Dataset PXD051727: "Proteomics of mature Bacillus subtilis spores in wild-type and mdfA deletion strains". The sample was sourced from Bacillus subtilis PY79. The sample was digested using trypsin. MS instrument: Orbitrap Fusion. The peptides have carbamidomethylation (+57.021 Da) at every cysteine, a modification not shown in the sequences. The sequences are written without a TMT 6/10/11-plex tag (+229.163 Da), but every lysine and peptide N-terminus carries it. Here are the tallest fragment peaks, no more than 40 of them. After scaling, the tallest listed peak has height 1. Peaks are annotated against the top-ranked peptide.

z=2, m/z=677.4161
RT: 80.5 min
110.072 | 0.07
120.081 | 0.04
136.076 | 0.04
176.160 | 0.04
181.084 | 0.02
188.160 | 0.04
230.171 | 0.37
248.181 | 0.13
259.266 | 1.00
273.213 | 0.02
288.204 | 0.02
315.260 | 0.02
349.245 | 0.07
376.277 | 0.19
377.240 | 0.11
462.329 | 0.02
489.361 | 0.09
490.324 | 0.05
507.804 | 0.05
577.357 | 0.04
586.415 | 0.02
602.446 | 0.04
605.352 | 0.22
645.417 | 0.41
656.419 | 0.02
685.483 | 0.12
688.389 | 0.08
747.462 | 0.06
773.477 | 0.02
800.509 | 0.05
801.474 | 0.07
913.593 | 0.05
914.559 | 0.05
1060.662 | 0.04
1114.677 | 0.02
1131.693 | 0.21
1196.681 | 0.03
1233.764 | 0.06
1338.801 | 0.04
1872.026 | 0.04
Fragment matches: 376.277: y1 +K | 489.361: y2 +I | 602.446: y3 +I | 377.240: b1 +F | 490.324: b2 +L | 605.352: b3 +D | 685.483: y4-CH4SO | 800.509: y5-CH4SO | 913.593: y6-CH4SO | 688.389: b4-CH4SO | 801.474: b5-CH4SO | 914.559: b6-CH4SO | 349.245: a1 | 462.329: a2 | 577.357: a3 | 645.417: prec-CH4SO²⁺ | 120.081: imm. F | 230.171: tag ion
Proposed peptide: FLDM[Oxidation]IIK
Certainty: 0.80
Runners-up: FIDM[Oxidation]LIK - 0.15
The sequence fits with Ile and with Leu.